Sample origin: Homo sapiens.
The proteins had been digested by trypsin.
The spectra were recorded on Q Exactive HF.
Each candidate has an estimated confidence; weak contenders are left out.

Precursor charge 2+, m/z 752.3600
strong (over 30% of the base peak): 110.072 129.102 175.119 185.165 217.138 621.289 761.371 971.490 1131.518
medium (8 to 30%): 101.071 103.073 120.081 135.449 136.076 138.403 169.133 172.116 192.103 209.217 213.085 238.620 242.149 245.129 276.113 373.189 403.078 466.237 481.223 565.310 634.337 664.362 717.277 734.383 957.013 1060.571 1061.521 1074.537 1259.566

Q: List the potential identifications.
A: MLQC(cam)GYSVVFGSR
Est. probability: 99%
Other candidates: nothing close

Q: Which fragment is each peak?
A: 101.071 -> Imm-Q, 120.081 -> Imm-F, 136.076 -> Imm-Y, 175.119 -> y1, 217.138 -> a2, 242.149 -> internal LQ, 245.129 -> b2, 373.189 -> b3, 466.237 -> y4, 565.310 -> y5, 621.289 -> y11-H2O++, 664.362 -> y6, 734.383 -> y7-NH3, 971.490 -> y9, 1131.518 -> y10, 1259.566 -> y11

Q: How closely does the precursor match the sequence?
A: Expected m/z 752.3578; deviation +3.0 ppm.